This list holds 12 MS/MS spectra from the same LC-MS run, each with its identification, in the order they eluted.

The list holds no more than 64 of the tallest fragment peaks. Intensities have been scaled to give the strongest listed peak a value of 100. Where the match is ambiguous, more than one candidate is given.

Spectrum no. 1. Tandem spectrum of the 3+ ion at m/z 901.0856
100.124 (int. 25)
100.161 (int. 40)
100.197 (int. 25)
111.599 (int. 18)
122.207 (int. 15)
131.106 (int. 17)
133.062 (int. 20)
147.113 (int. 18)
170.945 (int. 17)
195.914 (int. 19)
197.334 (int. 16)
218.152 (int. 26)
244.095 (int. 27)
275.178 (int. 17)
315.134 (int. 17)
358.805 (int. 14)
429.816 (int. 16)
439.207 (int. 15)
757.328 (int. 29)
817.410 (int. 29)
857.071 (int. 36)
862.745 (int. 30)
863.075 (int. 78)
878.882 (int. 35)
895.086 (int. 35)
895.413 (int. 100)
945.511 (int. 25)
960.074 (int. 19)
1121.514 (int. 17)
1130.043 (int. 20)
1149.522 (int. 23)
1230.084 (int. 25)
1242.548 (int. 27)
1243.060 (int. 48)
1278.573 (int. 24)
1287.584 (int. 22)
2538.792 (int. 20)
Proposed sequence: DQAESPREDKNQDQDKAENVGEAK
Chance of being right: 0.90
Lower-ranked matches: none
Monoisotopic mass: 2700.2223 Da
Error: +4.7 ppm
Explained intensity: 55%
Ion assignments:
- y1, 147.113
- y2, 218.152
- b2, 244.095
- b3, 315.134
- b13²⁺, 757.328
- y8, 817.410
- y23³⁺, 862.745
- y23³⁺ isotope, 863.075
- b15²⁺, 878.882
- parent-H2O³⁺, 895.086
- parent-NH3³⁺, 895.413
- y9, 945.511
- b20²⁺, 1149.522
- b22²⁺, 1242.548
- b22²⁺ isotope, 1243.060

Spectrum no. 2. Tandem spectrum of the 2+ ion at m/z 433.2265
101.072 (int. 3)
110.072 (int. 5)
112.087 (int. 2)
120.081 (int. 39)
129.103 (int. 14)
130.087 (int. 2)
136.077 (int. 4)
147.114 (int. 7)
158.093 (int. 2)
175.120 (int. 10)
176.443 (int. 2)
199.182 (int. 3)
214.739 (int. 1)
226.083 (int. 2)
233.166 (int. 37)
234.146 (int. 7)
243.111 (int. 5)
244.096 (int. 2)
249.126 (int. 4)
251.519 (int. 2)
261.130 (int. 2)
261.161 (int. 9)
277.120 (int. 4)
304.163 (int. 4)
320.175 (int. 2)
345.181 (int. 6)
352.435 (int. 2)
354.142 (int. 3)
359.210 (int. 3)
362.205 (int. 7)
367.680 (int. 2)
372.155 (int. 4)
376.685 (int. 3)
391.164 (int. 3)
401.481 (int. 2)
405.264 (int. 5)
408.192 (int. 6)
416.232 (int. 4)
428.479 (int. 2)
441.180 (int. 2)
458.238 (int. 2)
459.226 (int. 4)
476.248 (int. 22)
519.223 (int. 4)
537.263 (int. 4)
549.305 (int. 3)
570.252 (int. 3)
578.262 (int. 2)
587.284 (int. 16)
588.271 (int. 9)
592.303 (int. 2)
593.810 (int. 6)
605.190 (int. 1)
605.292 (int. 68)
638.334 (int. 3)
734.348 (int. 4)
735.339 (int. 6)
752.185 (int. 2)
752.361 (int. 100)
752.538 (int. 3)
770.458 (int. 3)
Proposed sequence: IFENQSK
Chance of being right: 0.99
Lower-ranked matches: none
Monoisotopic mass: 864.4341 Da
Error: +5.0 ppm
Explained intensity: 81%
Ion assignments:
- imm Q, 101.072
- imm F, 120.081
- y1-H2O, 129.103
- y1-NH3, 130.087
- y1, 147.114
- internal EN-H2O, 226.083
- a2, 233.166
- y2, 234.146
- internal NQ, 243.111
- internal EN, 244.096
- internal FE-CO, 249.126
- b2, 261.161
- internal FE, 277.120
- y3-NH3, 345.181
- internal ENQ-H2O, 354.142
- y3, 362.205
- y6-H2O²⁺, 367.680
- internal ENQ, 372.155
- y6²⁺, 376.685
- internal FEN, 391.164
- y4-H2O, 458.238
- y4-NH3, 459.226
- y4, 476.248
- internal FENQ, 519.223
- y5-H2O, 587.284
- y5-NH3, 588.271
- y5, 605.292
- y6-H2O, 734.348
- y6-NH3, 735.339
- y6, 752.361

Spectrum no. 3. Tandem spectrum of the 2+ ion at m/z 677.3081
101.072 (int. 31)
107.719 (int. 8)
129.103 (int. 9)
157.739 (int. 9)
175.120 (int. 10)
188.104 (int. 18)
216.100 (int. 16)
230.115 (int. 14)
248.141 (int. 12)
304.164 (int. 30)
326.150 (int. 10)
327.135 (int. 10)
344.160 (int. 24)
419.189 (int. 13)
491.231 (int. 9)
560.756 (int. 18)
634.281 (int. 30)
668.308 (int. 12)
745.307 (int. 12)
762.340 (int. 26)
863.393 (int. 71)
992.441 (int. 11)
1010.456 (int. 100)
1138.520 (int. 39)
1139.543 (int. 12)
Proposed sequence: NTQFTQSQDER
Chance of being right: 0.99
Lower-ranked matches: none
Monoisotopic mass: 1352.5957 Da
Error: +4.4 ppm
Explained intensity: 89%
Ion assignments:
- imm Q, 101.072
- y1, 175.120
- a2, 188.104
- b2, 216.100
- internal TQ, 230.115
- y2, 304.164
- b3-H2O, 326.150
- b3-NH3, 327.135
- b3, 344.160
- y3, 419.189
- b4, 491.231
- y9-H2O²⁺, 560.756
- y5, 634.281
- parent-H2O²⁺, 668.308
- y6, 762.340
- y7, 863.393
- y8-H2O, 992.441
- y8, 1010.456
- y9, 1138.520

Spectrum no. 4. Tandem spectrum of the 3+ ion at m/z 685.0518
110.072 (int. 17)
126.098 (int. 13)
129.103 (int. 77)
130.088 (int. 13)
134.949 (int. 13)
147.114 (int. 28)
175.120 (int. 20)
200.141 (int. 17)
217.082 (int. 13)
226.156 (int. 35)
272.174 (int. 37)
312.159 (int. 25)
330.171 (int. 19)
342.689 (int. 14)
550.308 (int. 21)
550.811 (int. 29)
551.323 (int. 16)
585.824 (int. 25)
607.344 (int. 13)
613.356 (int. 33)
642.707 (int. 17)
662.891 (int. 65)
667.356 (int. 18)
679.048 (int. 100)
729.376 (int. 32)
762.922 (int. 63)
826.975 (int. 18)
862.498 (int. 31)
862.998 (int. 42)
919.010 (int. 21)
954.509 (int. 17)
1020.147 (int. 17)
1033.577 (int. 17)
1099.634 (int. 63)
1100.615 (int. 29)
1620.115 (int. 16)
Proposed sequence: ESIAKAEPKPAEVRESIAK
Chance of being right: 0.90
Lower-ranked matches: none
Monoisotopic mass: 2052.1215 Da
Error: +5.9 ppm
Explained intensity: 65%
Ion assignments:
- y1-H2O, 129.103
- y1-NH3, 130.088
- y1, 147.114
- y2-H2O, 200.141
- b2, 217.082
- internal PK, 226.156
- b3-H2O, 312.159
- b3, 330.171
- y10²⁺, 550.308
- y10²⁺ isotope, 550.811
- y12²⁺, 662.891
- b13-NH3²⁺, 667.356
- parent-H2O³⁺, 679.048
- b7, 729.376
- y14²⁺, 762.922
- y15²⁺, 826.975
- y16²⁺, 862.498
- y16²⁺ isotope, 862.998
- b9, 954.509
- b10-H2O, 1033.577

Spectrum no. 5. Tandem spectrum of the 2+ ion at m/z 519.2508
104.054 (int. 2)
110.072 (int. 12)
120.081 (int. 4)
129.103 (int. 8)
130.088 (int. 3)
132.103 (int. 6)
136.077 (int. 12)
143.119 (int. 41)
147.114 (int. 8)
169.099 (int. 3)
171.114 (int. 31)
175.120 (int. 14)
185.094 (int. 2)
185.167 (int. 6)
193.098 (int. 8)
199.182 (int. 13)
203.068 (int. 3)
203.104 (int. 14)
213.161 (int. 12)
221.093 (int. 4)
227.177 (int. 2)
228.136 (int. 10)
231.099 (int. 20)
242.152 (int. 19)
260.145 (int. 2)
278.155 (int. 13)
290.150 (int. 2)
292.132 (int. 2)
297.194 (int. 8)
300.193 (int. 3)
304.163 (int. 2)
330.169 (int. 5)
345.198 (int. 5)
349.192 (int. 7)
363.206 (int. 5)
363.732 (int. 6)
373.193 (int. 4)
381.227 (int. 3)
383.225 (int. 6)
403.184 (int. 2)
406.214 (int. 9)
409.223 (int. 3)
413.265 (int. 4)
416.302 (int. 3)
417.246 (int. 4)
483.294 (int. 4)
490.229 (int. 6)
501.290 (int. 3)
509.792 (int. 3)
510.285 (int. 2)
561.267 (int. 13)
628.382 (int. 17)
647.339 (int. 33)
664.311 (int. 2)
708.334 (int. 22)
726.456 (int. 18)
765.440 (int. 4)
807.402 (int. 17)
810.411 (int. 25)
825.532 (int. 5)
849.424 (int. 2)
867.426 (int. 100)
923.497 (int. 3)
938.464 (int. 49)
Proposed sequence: TEVFAAEDR
Chance of being right: 0.99
Lower-ranked matches: none
Monoisotopic mass: 1036.4825 Da
Error: +4.3 ppm
Explained intensity: 17%
Ion assignments:
- imm F, 120.081
- y1, 175.120
- a2, 203.104
- b2, 231.099
- y2, 290.150
- b3, 330.169
- y4, 490.229
- y5, 561.267
- y6, 708.334
- y7, 807.402
Likely co-fragmented peptide: VAGYETIER, charge 2, m/z 519.27; its peaks: b2 171.114, b3 228.136, y2 304.163, y3 417.246, y5 647.339, y7 867.426, y8 938.464

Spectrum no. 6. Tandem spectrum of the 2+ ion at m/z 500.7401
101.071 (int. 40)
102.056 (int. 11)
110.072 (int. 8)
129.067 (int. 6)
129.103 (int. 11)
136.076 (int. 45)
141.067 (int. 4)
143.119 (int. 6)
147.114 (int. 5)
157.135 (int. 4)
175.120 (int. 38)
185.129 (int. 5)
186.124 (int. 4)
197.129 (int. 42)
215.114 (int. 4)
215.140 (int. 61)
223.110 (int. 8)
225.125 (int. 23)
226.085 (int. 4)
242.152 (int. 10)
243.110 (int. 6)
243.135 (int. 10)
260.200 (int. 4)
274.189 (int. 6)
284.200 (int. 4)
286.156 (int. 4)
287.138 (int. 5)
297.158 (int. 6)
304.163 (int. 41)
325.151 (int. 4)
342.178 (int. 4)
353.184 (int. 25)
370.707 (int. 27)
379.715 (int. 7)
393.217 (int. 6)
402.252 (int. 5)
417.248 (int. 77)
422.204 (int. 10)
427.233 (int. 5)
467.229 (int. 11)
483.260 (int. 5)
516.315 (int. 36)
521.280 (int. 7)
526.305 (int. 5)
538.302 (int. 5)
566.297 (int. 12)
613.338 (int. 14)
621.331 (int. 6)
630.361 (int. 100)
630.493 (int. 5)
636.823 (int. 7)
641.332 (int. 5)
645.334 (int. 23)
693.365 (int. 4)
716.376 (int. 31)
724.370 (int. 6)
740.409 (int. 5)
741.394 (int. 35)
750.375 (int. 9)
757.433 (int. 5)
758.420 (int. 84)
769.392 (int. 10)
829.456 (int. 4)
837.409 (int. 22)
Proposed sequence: YSETEMLK
Chance of being right: 0.90
Lower-ranked matches: none
Monoisotopic mass: 999.4583 Da
Error: +7.3 ppm
Explained intensity: 11%
Ion assignments:
- imm E, 102.056
- y1-H2O, 129.103
- imm Y, 136.076
- y1, 147.114
- a2, 223.110
- y2, 260.200
- y5, 621.331
- y6, 750.375
- y7, 837.409
Likely co-fragmented peptide: GLIAGADVQR, charge 2, m/z 500.29; its peaks: y1 175.120, b3 284.200, y3 402.252, y6 645.334, y7 716.376, y8 829.456

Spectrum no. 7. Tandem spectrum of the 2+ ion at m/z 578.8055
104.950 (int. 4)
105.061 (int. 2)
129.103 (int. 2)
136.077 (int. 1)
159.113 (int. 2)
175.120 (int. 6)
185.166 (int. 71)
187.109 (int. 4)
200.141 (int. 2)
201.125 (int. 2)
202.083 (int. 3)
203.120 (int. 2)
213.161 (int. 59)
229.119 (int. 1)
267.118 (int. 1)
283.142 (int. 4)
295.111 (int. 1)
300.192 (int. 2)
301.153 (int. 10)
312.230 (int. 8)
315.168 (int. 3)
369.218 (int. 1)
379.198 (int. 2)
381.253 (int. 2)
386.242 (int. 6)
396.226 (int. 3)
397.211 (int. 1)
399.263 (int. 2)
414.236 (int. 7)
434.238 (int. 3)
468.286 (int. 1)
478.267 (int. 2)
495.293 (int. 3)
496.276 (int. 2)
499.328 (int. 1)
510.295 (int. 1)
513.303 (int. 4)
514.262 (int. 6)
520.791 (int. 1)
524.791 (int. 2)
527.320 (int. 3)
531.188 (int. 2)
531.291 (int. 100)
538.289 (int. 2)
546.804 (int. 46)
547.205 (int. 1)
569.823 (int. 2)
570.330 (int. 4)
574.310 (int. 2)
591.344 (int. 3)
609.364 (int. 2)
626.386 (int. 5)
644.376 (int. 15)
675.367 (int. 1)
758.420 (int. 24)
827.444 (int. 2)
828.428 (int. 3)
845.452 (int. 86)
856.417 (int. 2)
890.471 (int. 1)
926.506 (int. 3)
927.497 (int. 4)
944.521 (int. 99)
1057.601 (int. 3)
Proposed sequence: M(ox)FGLTPYRR
Chance of being right: 0.90
Lower-ranked matches: none
Monoisotopic mass: 1155.5859 Da
Error: +9.1 ppm
Explained intensity: 23%
Ion assignments:
- imm Y, 136.077
- y1, 175.120
- a2, 267.118
- b2, 295.111
- y8-H2O²⁺, 496.276
- parent-CH4SO²⁺, 546.804
- y4-NH3, 574.310
- y4, 591.344
- y5-NH3, 675.367
- y7-NH3, 845.452
Likely co-fragmented peptide: VIVSNIPGTTR, charge 2, m/z 578.84; its peaks: b2 213.161, b3 312.230, b4 399.263, y4 434.238, b5 513.303, y5 531.291, b6 626.386, y6 644.376, y7 758.420, y9 944.521, y10 1057.601

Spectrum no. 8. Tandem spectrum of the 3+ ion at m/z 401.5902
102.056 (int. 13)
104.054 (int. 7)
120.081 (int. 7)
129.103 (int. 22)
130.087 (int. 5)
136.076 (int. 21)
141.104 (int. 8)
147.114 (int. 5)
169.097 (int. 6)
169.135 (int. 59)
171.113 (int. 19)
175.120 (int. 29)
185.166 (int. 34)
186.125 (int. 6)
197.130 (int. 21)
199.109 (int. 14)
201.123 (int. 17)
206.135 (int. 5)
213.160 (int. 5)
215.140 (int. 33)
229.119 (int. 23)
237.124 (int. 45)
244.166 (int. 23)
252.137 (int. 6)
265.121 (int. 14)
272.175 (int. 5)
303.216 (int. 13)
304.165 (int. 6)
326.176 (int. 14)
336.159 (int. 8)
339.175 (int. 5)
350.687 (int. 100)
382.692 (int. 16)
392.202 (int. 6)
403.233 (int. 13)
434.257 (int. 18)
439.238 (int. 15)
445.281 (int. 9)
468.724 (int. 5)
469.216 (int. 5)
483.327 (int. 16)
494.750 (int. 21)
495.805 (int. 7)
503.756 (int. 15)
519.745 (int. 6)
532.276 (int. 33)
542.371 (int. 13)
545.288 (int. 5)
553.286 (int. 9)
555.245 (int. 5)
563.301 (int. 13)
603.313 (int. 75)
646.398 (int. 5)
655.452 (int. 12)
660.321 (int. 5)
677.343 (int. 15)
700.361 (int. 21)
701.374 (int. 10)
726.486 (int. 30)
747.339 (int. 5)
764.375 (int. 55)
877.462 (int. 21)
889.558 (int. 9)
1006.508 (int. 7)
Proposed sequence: VITYALGKIPK
Chance of being right: 0.99
Lower-ranked matches: none
Monoisotopic mass: 1201.7434 Da
Error: +4.4 ppm
Explained intensity: 18%
Ion assignments:
- y1-H2O, 129.103
- y1-NH3, 130.087
- imm Y, 136.076
- y1, 147.114
- a2, 185.166
- b2, 213.160
- y2, 244.166
- y8²⁺, 445.281
- y9²⁺, 495.805
- y5, 542.371
- y6, 655.452
- y7, 726.486
- y8, 889.558

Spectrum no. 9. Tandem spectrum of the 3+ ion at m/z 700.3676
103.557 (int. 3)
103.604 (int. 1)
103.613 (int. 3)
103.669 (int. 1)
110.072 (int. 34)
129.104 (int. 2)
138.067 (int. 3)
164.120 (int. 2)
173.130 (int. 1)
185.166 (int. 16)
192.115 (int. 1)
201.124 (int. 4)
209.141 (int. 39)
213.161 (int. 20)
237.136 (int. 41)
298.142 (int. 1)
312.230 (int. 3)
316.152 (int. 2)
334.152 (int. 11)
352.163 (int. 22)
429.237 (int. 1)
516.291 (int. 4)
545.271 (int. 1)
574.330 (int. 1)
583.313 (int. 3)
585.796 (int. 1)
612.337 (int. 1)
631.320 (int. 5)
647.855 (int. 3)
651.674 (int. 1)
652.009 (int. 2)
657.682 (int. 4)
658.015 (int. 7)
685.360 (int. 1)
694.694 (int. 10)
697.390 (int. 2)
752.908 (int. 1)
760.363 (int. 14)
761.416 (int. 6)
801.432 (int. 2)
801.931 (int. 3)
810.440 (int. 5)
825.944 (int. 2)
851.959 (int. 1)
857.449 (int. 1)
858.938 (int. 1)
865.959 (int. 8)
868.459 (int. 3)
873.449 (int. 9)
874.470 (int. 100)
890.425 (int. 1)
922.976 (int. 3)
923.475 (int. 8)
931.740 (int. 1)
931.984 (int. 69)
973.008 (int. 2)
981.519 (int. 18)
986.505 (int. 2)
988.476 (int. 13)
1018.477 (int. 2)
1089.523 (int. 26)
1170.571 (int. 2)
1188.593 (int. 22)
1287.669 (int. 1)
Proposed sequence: HVDPEQVAQHVRELTGRQ
Chance of being right: 0.99
Lower-ranked matches: none
Monoisotopic mass: 2098.0668 Da
Error: +6.7 ppm
Explained intensity: 66%
Ion assignments:
- imm H, 110.072
- a2, 209.141
- b2, 237.136
- b3-H2O, 334.152
- b3, 352.163
- y5, 574.330
- y15³⁺, 583.313
- y10²⁺, 612.337
- y11²⁺, 647.855
- y6-H2O, 685.360
- parent-NH3³⁺, 694.694
- y12²⁺, 697.390
- y13-NH3²⁺, 752.908
- y13²⁺, 761.416
- y14²⁺, 825.944
- y15-NH3²⁺, 865.959
- y15²⁺, 874.470
- y16-H2O²⁺, 922.976
- y16-NH3²⁺, 923.475
- y16²⁺, 931.984
- y17-NH3²⁺, 973.008
- y17²⁺, 981.519
Likely co-fragmented peptide: LVVTDIEDNNLR, charge 2, m/z 700.88; its peaks: b2 213.161, b3 312.230, y4 516.291, y5 631.320, y6 760.363, y7 873.449, y8 988.476, y9 1089.523, y10 1188.593, y11 1287.669

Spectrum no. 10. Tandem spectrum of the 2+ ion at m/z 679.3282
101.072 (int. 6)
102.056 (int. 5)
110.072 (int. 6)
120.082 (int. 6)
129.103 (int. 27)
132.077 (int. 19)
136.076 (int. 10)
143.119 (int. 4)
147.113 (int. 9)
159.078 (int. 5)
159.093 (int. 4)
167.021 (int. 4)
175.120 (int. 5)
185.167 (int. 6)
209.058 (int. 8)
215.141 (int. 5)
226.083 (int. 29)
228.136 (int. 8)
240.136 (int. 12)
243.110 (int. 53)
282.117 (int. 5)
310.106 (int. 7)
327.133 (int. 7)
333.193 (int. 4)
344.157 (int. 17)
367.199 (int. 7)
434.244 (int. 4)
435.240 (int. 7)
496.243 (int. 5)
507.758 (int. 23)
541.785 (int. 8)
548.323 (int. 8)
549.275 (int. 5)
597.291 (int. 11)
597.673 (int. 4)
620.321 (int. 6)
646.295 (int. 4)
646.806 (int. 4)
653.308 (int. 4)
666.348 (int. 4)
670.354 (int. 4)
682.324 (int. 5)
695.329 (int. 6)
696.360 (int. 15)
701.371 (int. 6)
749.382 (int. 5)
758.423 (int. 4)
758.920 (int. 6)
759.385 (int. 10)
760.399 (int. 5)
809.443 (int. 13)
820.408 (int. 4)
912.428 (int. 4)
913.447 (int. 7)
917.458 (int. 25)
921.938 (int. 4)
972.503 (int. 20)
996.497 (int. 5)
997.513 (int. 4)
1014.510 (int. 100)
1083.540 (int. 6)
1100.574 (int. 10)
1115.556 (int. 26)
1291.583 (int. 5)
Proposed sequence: NQTPPAEWTWK
Chance of being right: 0.90
Lower-ranked matches: none
Monoisotopic mass: 1356.6463 Da
Error: -3.2 ppm
Explained intensity: 55%
Ion assignments:
- imm Q, 101.072
- imm E, 102.056
- y1-H2O, 129.103
- y1, 147.113
- imm W, 159.093
- b2-NH3, 226.083
- b2, 243.110
- b3-NH3, 327.133
- y2, 333.193
- b3, 344.157
- internal TPPA, 367.199
- y3, 434.244
- y8²⁺, 507.758
- y9-H2O²⁺, 549.275
- y4, 620.321
- internal PPAEWT, 682.324
- y6, 820.408
- y7, 917.458
- y8-H2O, 996.497
- y8, 1014.510
- y9, 1115.556

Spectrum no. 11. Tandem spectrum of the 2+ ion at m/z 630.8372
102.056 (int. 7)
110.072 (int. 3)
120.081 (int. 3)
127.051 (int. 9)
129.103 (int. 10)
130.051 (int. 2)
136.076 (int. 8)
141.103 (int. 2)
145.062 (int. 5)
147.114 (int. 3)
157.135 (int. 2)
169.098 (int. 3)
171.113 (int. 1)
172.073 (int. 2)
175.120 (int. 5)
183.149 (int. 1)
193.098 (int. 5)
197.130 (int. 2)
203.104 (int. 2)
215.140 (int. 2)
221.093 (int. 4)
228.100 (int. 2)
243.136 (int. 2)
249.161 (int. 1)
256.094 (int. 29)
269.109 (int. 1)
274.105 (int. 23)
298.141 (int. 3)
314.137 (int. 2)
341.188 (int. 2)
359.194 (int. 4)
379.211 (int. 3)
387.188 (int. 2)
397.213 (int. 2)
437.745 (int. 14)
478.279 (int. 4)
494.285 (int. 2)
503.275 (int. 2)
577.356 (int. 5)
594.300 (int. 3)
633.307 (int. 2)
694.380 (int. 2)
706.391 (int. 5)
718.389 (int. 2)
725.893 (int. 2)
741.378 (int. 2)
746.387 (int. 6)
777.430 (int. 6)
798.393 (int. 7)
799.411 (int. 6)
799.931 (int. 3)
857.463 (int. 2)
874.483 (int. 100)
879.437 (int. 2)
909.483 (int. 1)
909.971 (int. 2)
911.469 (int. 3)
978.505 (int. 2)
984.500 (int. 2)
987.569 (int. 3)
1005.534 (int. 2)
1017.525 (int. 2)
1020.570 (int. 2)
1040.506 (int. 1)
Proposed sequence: GSEIPAEVVGFR
Chance of being right: 0.99
Lower-ranked matches: none
Monoisotopic mass: 1259.6510 Da
Error: +7.0 ppm
Explained intensity: 69%
Ion assignments:
- imm E, 102.056
- imm F, 120.081
- b2-H2O, 127.051
- internal PA-CO, 141.103
- b2, 145.062
- internal PA, 169.098
- y1, 175.120
- internal EI-CO, 215.140
- internal EI, 243.136
- b3-H2O, 256.094
- b3, 274.105
- internal PAE, 298.141
- a4, 359.194
- y3, 379.211
- b4, 387.188
- internal PAEV, 397.213
- y8²⁺, 437.745
- y4, 478.279
- y9²⁺, 494.285
- y6, 706.391
- y7, 777.430
- y8-NH3, 857.463
- y8, 874.483
- y9, 987.569

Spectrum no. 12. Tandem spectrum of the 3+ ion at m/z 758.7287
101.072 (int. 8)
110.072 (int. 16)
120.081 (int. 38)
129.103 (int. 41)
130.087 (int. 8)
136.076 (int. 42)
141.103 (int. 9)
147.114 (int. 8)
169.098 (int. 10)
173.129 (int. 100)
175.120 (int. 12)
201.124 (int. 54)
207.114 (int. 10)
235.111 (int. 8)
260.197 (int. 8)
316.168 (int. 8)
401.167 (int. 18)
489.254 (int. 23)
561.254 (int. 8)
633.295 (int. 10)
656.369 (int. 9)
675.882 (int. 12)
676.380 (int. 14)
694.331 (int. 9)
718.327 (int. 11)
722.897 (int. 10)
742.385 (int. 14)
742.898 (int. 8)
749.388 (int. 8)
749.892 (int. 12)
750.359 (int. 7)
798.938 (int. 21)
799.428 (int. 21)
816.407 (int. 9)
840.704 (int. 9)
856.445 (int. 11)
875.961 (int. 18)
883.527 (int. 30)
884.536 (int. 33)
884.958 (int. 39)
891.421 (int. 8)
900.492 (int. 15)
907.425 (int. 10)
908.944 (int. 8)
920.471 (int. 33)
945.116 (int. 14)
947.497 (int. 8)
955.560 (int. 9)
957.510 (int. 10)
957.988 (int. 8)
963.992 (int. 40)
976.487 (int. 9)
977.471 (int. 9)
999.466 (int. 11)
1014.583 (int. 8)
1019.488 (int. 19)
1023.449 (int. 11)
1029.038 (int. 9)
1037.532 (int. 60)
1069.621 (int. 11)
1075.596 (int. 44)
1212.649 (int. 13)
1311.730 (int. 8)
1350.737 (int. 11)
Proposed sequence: TVFSAGDLGDVHPNSVRFDLK
Chance of being right: 0.99
Lower-ranked matches: none
Monoisotopic mass: 2273.1440 Da
Error: +8.9 ppm
Explained intensity: 56%
Ion assignments:
- imm H, 110.072
- imm F, 120.081
- y1-H2O, 129.103
- y1-NH3, 130.087
- y1, 147.114
- a2, 173.129
- b2, 201.124
- internal FS-CO, 207.114
- internal FS, 235.111
- y2, 260.197
- internal DLGD, 401.167
- y11²⁺, 656.369
- y13²⁺, 742.385
- y14²⁺, 798.938
- y15²⁺, 856.445
- y16-H2O²⁺, 875.961
- y16²⁺, 884.958
- y17²⁺, 920.471
- y18²⁺, 963.992
- b19-NH3²⁺, 999.466
- y19²⁺, 1037.532
- y9, 1075.596
- y10, 1212.649
- y11, 1311.730

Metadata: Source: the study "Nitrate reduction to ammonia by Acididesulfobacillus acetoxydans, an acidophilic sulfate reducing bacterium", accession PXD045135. The specimen is from Acididesulfobacillus acetoxydans. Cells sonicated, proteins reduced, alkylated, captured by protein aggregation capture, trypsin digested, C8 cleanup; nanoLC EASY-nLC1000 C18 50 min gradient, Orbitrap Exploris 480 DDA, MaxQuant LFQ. Recorded for this sample: strain: DSM 29876; material: cells; medium: anoxic basal medium with glycerol and yeast extract; time: mid-exponential phase; treatment: nitrate as electron acceptor (20 mM nitrate). Cleaved with trypsin. Instrument: Orbitrap Exploris 480 (fragmentation by HCD).